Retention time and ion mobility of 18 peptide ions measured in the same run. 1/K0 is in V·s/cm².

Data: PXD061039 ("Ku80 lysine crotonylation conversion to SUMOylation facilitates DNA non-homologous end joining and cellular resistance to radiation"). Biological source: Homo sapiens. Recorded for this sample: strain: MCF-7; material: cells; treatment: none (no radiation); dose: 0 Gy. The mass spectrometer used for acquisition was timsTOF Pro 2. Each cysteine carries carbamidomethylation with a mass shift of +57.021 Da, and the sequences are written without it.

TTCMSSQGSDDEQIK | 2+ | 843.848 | 7.5 min | 1.048
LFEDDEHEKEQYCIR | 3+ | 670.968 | 19.7 min | 0.912
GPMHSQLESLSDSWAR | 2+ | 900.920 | 36.3 min | 1.134
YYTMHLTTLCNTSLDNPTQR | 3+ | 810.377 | 43.3 min | 0.957
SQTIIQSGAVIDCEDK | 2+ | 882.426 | 30.3 min | 1.102
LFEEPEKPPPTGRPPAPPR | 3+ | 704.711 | 20.7 min | 0.914
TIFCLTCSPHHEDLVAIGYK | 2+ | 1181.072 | 48.1 min | 1.301
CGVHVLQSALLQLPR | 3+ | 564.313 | 53.5 min | 0.870
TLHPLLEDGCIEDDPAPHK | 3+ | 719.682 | 29.1 min | 0.983
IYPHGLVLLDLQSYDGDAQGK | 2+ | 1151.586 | 62.3 min | 1.279
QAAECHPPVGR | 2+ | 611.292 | 2.6 min | 0.881
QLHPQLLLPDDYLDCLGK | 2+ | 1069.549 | 68.7 min | 1.250
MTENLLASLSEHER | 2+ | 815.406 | 39.7 min | 1.125
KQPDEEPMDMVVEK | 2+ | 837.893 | 24.5 min | 1.062
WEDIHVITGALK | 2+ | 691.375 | 44.8 min | 0.987
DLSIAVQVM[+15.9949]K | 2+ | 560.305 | 48.6 min | 0.881
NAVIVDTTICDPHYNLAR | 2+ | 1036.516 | 40.7 min | 1.250
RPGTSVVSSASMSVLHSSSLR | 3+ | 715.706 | 29.6 min | 0.997